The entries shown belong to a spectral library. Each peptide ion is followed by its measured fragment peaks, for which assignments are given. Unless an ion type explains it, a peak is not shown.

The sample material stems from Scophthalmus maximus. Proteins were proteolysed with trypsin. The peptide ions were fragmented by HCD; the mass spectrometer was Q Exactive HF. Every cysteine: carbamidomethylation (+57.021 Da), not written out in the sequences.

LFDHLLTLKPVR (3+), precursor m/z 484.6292
    m/z=110.071; RelativeIntensity=1780; annotation=Imm-H
    m/z=120.081; RelativeIntensity=9315; annotation=Imm-F
    m/z=129.114; RelativeIntensity=580; annotation=Imm-R
    m/z=175.119; RelativeIntensity=2654; annotation=y1
    m/z=186.124; RelativeIntensity=604; annotation=y3^2+
    m/z=199.180; RelativeIntensity=952; annotation=internal LL-28
    m/z=225.098; RelativeIntensity=525; annotation=internal DH-28
    m/z=227.175; RelativeIntensity=789; annotation=internal LL
    m/z=233.165; RelativeIntensity=5693; annotation=a2
    m/z=251.151; RelativeIntensity=724; annotation=internal HL
    m/z=253.093; RelativeIntensity=2749; annotation=internal DH
    m/z=261.160; RelativeIntensity=1199; annotation=b2
    m/z=357.233; RelativeIntensity=747; annotation=y6^2+
    m/z=359.572; RelativeIntensity=1243; annotation=y9^3+
    m/z=366.177; RelativeIntensity=1500; annotation=internal DHL
    m/z=371.240; RelativeIntensity=9999; annotation=y3
    m/z=397.915; RelativeIntensity=1146; annotation=y10^3+
    m/z=400.162; RelativeIntensity=1462; annotation=internal FDH
    m/z=446.934; RelativeIntensity=2712; annotation=y11^3+
    m/z=447.269; RelativeIntensity=2876; annotation=y11^3+ iso1
    m/z=499.336; RelativeIntensity=2473; annotation=y4
    m/z=513.250; RelativeIntensity=1180; annotation=b4
    m/z=538.849; RelativeIntensity=3945; annotation=y9^2+
    m/z=587.362; RelativeIntensity=698; annotation=y10-18^2+
    m/z=587.860; RelativeIntensity=934; annotation=y10-17^2+
    m/z=596.367; RelativeIntensity=5375; annotation=y10^2+
    m/z=598.334; RelativeIntensity=822; annotation=a5
    m/z=612.421; RelativeIntensity=1898; annotation=y5
    m/z=626.331; RelativeIntensity=1935; annotation=b5
    m/z=669.898; RelativeIntensity=5239; annotation=y11^2+
    m/z=713.472; RelativeIntensity=3227; annotation=y6
    m/z=739.412; RelativeIntensity=912; annotation=b6
    m/z=822.454; RelativeIntensity=1708; annotation=b7-18
    m/z=826.551; RelativeIntensity=4030; annotation=y7
    m/z=840.454; RelativeIntensity=930; annotation=b7
    m/z=939.636; RelativeIntensity=2507; annotation=y8
P(correct): 99%

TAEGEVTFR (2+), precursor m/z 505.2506
    m/z=120.081; RelativeIntensity=670; annotation=Imm-F
    m/z=145.097; RelativeIntensity=9452; annotation=a2
    m/z=155.081; RelativeIntensity=618; annotation=b2-18
    m/z=173.092; RelativeIntensity=6445; annotation=b2
    m/z=175.119; RelativeIntensity=845; annotation=y1
    m/z=187.071; RelativeIntensity=433; annotation=internal EG
    m/z=201.087; RelativeIntensity=620; annotation=internal AE
    m/z=201.123; RelativeIntensity=251; annotation=internal VT
    m/z=284.124; RelativeIntensity=221; annotation=b3-18
    m/z=298.103; RelativeIntensity=428; annotation=internal EGE-18
    m/z=302.135; RelativeIntensity=566; annotation=b3
    m/z=305.161; RelativeIntensity=206; annotation=y2-17
    m/z=316.114; RelativeIntensity=202; annotation=internal EGE
    m/z=322.187; RelativeIntensity=671; annotation=y2
    m/z=406.209; RelativeIntensity=213; annotation=y3-17
    m/z=423.235; RelativeIntensity=2184; annotation=y3
    m/z=522.304; RelativeIntensity=2213; annotation=y4
    m/z=569.253; RelativeIntensity=218; annotation=b6-18
    m/z=651.347; RelativeIntensity=1070; annotation=y5
    m/z=690.351; RelativeIntensity=174; annotation=y6-18
    m/z=708.367; RelativeIntensity=7558; annotation=y6
    m/z=819.401; RelativeIntensity=1359; annotation=y7-18
    m/z=837.410; RelativeIntensity=9999; annotation=y7
    m/z=908.446; RelativeIntensity=1363; annotation=y8
P(correct): 99%

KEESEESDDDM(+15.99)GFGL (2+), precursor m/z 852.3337
    m/z=120.081; RelativeIntensity=9999; annotation=Imm-F
    m/z=132.102; RelativeIntensity=791; annotation=y1
    m/z=177.102; RelativeIntensity=1606; annotation=internal GF-28
    m/z=189.124; RelativeIntensity=2979; annotation=y2
    m/z=205.097; RelativeIntensity=1392; annotation=internal GF
    m/z=230.152; RelativeIntensity=723; annotation=a2
    m/z=336.193; RelativeIntensity=878; annotation=y3
    m/z=387.188; RelativeIntensity=840; annotation=b3
    m/z=582.718; RelativeIntensity=845; annotation=b10^2+
    m/z=603.266; RelativeIntensity=1697; annotation=b5
    m/z=647.233; RelativeIntensity=836; annotation=b11-18^2+
    m/z=656.231; RelativeIntensity=1905; annotation=b11^2+
    m/z=675.745; RelativeIntensity=1229; annotation=b12-18^2+
    m/z=676.238; RelativeIntensity=660; annotation=b12-17^2+
    m/z=684.753; RelativeIntensity=1165; annotation=b12^2+
    m/z=732.301; RelativeIntensity=2826; annotation=b6
    m/z=819.344; RelativeIntensity=798; annotation=b7
    m/z=820.332; RelativeIntensity=1680; annotation=parent-64^2+
    m/z=843.340; RelativeIntensity=1003; annotation=parent-18^2+
    m/z=934.366; RelativeIntensity=1591; annotation=b8
    m/z=1049.404; RelativeIntensity=932; annotation=b9
    m/z=1146.421; RelativeIntensity=896; annotation=b10-18
    m/z=1164.417; RelativeIntensity=3342; annotation=b10
    m/z=1304.488; RelativeIntensity=841; annotation=b12-64
    m/z=1311.459; RelativeIntensity=1475; annotation=b11
    m/z=1350.483; RelativeIntensity=1073; annotation=b12-18
    m/z=1368.477; RelativeIntensity=4682; annotation=b12
P(correct): 99%